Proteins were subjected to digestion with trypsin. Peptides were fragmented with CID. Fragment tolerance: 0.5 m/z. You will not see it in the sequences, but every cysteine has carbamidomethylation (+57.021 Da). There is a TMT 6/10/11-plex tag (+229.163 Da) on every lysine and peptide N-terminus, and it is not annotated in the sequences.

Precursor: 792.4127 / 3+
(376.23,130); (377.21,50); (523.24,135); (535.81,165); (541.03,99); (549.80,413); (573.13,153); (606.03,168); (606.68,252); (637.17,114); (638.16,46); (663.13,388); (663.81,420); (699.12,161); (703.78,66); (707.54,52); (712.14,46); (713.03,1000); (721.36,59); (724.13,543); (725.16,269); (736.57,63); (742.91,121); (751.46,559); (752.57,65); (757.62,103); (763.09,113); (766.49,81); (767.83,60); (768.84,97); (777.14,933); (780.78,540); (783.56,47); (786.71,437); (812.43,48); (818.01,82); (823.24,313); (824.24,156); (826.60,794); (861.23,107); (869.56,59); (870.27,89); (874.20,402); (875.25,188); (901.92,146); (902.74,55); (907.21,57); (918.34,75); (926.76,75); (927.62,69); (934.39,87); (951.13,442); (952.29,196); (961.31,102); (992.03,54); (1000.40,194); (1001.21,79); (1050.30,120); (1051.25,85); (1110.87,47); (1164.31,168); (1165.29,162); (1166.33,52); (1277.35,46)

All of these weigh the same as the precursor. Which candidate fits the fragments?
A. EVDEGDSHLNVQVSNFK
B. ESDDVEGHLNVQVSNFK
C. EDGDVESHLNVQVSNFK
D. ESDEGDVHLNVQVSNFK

A: EVDEGDSHLNVQVSNFK. Compare the matched b and y ions: 24 for A, 21 for B, 22 for C and 21 for D.

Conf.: near certain
Matched peaks: 376.23 is y1, 523.24 is y2, 549.80 is b8++, 573.13 is b3, 606.68 is b9++, 637.17 is y3, 638.16 is y3 13C, 663.81 is b10++, 703.78 is b11-H2O++, 707.54 is y10++, 713.03 is b11++, 724.13 is y4, 725.16 is y4 13C, 751.46 is y11++, 767.83 is b12-H2O++, 777.14 is b12++, 823.24 is y5, 824.24 is y5 13C, 826.60 is b13++, 861.23 is b14-NH3++ or b14-H2O++, 870.27 is b14++, 874.20 is b6, 875.25 is b6 13C, 901.92 is y14++, 926.76 is b15++, 934.39 is y6-NH3, 951.13 is y6, 952.29 is y6 13C, 961.31 is b7, 1000.40 is b16++, 1050.30 is y7, 1051.25 is y7 13C, 1164.31 is y8, 1277.35 is y9